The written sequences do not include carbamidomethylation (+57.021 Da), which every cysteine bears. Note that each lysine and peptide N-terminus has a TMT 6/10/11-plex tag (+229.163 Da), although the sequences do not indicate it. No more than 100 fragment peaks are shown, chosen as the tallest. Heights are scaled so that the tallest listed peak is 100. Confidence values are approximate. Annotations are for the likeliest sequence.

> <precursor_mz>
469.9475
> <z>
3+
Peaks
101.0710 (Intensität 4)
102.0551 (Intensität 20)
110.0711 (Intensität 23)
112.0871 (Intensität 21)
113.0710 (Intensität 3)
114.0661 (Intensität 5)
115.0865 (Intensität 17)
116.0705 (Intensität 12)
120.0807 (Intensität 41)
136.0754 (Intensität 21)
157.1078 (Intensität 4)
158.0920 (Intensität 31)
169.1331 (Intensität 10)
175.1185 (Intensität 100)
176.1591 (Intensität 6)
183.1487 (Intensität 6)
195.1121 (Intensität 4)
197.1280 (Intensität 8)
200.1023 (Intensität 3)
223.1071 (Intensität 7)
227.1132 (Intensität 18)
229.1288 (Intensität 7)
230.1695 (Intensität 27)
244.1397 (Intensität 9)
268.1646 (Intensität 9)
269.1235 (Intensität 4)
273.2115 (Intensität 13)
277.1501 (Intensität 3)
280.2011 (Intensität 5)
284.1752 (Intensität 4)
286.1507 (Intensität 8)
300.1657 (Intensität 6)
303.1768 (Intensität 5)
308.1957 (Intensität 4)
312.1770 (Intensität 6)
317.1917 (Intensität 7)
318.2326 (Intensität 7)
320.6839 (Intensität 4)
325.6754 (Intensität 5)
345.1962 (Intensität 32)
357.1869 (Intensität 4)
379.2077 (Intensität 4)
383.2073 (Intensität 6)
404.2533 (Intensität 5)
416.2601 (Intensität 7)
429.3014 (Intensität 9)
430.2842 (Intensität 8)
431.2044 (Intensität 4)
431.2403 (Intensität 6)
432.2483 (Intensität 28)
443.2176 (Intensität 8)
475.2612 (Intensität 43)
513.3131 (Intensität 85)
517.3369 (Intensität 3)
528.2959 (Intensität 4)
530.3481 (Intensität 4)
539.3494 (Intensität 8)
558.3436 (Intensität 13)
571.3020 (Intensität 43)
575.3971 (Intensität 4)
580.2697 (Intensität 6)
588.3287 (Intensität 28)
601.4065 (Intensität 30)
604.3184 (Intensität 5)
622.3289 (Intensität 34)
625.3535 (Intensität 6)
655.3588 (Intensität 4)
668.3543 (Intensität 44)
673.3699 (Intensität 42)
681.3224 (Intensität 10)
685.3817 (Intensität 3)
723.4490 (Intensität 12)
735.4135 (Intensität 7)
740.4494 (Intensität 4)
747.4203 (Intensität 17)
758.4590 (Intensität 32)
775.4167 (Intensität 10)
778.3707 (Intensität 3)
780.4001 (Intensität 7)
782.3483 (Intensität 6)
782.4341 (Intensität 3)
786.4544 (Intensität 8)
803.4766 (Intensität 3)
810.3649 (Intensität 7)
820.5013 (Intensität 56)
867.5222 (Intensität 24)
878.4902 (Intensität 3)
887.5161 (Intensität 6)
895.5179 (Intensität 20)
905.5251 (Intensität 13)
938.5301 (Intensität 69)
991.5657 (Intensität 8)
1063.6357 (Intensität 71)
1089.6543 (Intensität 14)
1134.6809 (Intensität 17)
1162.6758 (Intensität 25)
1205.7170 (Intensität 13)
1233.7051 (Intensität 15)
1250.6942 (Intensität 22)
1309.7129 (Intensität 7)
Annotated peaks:
175.1185 y1
317.1917 y3
416.2601 y4
513.3131 y5
723.4490 y7
820.5013 y8
1063.6357 y10
345.1962 b1
588.3287 b3
685.3817 b4
782.4341 b5
895.5179 b6
1162.6758 b9
1233.7051 b10
157.1078 y1-H2O
158.0920 y1-NH3
229.1288 y2-NH3
300.1657 y3-NH3
803.4766 y8-NH3
571.3020 b3-NH3
668.3543 b4-NH3
383.2073 b5-NH3²⁺
878.4902 b6-NH3
867.5222 a6
1134.6809 a9
1205.7170 a10
169.1331 PV-CO internal
195.1121 PP internal
197.1280 PV internal
244.1397 SR internal
268.1646 PVA internal
308.1957 PPI internal
112.0871 imm R-NH3
230.1695 whole tag
What it could be:
1. DSRPPIPVAAR (confidence 0.99)
Mods: only the fixed ones
Chemical formula: C59[13C]4H107N18[15N]O17
Precursor mass error: +0.7 ppm
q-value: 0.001
Neutral mass: 1406.821 Da
Order not fixed by the main ion series: S2-R3

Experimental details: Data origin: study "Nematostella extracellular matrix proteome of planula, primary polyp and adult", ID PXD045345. The sample is from Nematostella vectensis. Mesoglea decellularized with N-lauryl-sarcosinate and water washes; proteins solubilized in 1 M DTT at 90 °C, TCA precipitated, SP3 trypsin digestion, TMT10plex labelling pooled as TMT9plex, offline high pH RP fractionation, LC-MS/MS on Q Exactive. Sample conditions: material: decellularized mesoglea (extracellular matrix). Cleavage enzyme: trypsin. The instrument used was Q Exactive.